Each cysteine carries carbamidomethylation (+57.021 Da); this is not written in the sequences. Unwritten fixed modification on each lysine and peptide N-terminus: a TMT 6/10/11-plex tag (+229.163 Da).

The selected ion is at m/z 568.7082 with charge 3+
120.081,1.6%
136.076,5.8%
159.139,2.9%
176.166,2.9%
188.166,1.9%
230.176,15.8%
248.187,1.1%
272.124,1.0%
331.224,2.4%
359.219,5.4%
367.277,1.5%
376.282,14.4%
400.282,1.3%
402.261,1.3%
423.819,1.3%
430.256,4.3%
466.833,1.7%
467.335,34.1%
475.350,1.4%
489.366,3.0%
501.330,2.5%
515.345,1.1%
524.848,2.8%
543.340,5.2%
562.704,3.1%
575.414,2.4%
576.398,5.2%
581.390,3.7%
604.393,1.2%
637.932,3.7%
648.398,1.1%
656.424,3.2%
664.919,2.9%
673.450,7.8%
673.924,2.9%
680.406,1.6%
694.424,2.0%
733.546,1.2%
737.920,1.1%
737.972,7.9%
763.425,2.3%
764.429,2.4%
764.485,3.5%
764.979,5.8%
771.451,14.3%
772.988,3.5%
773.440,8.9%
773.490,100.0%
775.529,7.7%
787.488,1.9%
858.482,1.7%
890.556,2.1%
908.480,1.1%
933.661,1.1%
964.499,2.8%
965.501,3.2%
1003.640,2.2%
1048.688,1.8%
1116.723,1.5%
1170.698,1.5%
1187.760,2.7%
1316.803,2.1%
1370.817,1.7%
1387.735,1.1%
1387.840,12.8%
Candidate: EALLDSLKK
Confidence: 99%
Formula: C69[13C]12H141N14[15N]3O21
Explained intensity: 33%
Taxon: Escherichia coli
Measured neutral mass: 1703.103 Da
Order not shown by the fragments: none
Fragment matches:
m/z 376.282: y1 +K
m/z 733.546: y2 +K
m/z 367.277: y2++
m/z 423.819: y3++ +L
m/z 933.661: y4 +S
m/z 467.335: y4++
m/z 1048.688: y5 +D
m/z 524.848: y5++
m/z 581.390: y6++ +L
m/z 637.932: y7++ +L
m/z 673.450: y8++ +A
m/z 359.219: b1 +E
m/z 430.256: b2 +A
m/z 543.340: b3 +L
m/z 656.424: b4 +L
m/z 771.451: b5 +D
m/z 858.482: b6 +S
m/z 664.919: b8++ +LK
m/z 331.224: a1
m/z 402.261: a2
m/z 515.345: a3
m/z 562.704: precursor-H2O+++

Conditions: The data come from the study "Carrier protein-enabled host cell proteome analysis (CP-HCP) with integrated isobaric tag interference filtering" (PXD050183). Organism: Escherichia coli. Conditions of this sample: strain: DH5-alpha; material: cell lysate digest; medium: LB broth. The peptides result from digestion with trypsin. Mass spectrometer Orbitrap Fusion, fragmentation HCD.